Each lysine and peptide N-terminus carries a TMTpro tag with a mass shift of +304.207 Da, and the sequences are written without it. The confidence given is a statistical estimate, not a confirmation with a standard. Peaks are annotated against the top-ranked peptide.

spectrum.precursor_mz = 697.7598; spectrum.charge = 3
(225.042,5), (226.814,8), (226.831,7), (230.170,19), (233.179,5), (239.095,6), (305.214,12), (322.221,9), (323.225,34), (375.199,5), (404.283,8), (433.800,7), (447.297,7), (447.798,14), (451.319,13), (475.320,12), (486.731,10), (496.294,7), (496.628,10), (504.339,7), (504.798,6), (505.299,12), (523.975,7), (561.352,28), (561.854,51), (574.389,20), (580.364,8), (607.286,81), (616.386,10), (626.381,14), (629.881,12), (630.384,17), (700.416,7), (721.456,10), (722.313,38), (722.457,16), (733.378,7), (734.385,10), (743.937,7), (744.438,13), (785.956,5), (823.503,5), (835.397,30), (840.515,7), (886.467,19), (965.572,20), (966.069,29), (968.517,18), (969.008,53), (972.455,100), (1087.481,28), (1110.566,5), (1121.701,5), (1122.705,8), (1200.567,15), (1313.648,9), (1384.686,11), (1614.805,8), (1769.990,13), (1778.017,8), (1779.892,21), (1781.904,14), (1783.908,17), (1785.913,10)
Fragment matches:
451.32	y1 +K
580.36	y2 +E
840.52	y4 +FL
1122.71	b5
561.85	b5^2
626.38	b6^2 +E
305.21	tag ion
Assignment: LKANSEFLEK (90%)
Elemental formula: C77[13C]21H162N16[15N]6O26 | Monoisotopic mass: 2090.2557 Da | Error: +0.9 ppm | Backbone bonds with an ion: 4 of 9 | Observed mass: 2090.258 Da | Order not shown by the fragments: L1-S5, F7-L8

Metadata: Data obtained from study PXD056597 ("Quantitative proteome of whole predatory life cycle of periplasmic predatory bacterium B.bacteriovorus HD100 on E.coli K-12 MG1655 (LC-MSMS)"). Derived from Bdellovibrio bacteriovorus HD100. The sample: strain: HD100 and K-12 MG1655; material: cell pellet; genotype: wild type; medium: Ca/HEPES buffer. Enzyme used for proteolysis: trypsin. MS/MS acquired on Orbitrap Fusion Lumos.